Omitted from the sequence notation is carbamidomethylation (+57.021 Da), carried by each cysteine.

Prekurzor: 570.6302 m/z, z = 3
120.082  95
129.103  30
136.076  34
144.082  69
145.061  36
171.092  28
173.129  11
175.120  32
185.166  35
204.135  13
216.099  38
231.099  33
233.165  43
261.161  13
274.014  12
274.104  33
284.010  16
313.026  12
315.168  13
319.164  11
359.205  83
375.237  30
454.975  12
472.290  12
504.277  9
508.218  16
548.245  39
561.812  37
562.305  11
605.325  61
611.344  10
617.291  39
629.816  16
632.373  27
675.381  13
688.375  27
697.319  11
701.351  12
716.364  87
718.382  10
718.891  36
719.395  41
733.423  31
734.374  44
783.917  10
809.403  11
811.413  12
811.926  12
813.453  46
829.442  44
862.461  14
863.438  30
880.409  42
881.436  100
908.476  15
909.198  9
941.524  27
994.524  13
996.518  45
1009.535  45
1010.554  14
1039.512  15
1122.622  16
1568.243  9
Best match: SGESQVLFETEISRK
How sure: fair
Next best: KSGESQVLFETEISR (speculative)
More than one peptide fits the precursor and some of the fragments.
Peak labels (first sequence):
immonium F	120.082
y1-H2O	129.103
b2	145.061
b3	274.104
SQV internal	315.168
y9++	561.812
y10++	611.344
y5	632.373
y11++	675.381
b7	701.351
y12++	718.891
y12++ isotope	719.395
y6	733.423
y14++	811.926
y7	862.461
y8	1009.535
y9	1122.622

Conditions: Sample source (organism): Homo sapiens. Digestion enzyme: trypsin. The peptide ions were fragmented by HCD.